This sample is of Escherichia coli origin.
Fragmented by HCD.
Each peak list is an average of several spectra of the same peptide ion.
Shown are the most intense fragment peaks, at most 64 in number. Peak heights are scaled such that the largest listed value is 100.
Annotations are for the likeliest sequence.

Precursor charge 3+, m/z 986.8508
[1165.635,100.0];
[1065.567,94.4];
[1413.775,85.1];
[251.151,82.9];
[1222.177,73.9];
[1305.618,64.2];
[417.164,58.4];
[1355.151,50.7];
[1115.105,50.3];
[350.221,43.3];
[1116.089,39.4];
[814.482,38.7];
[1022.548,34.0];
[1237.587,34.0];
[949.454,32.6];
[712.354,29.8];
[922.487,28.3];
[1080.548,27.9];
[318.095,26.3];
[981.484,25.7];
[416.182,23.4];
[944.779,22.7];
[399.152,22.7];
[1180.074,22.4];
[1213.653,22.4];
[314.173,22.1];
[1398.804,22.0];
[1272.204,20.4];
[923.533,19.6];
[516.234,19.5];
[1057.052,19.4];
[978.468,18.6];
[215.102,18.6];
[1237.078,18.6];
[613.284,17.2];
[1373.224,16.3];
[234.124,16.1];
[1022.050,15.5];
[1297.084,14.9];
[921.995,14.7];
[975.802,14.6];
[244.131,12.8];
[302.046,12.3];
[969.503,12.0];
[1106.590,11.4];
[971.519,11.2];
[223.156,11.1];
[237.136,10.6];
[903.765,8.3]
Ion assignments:
y7	814.482
y12	1398.804
y16++	921.995
y17++ +V	971.519
y18++ +T	1022.050
y19++ +S	1065.567
y20++ +V	1115.105
y21++ +T	1165.635
y22++ +L	1222.177
b2 +VN[+0.9840]	215.102
b4 +SD	417.164
b5 +V	516.234
y6-H2O++	350.221
y19-NH3++	1057.052
y20-NH3++	1106.590
y22-NH3++	1213.653
b4-H2O	399.152
b7-H2O	712.354
N[+0.9840]SD internal	318.095
y16++ isotope	922.487
y18++ isotope	1022.548
Assignment: VN[+0.9840]SDVLTVSTVNSQDQVTQKPLRDSVK (prob. 90%)
Modifications: deamidation on N2
Molecular formula: C124H212N36O47
Calculated monoisotopic mass: 2957.5306 Da
Explained intensity: 50%
Source protein: DNA-binding protein Fis (fis, P0A6R3)
Protein's organism: Escherichia coli
Order taken from the database: V1-N2, S3-D4, N12-D15, Q16-K20, P21-K27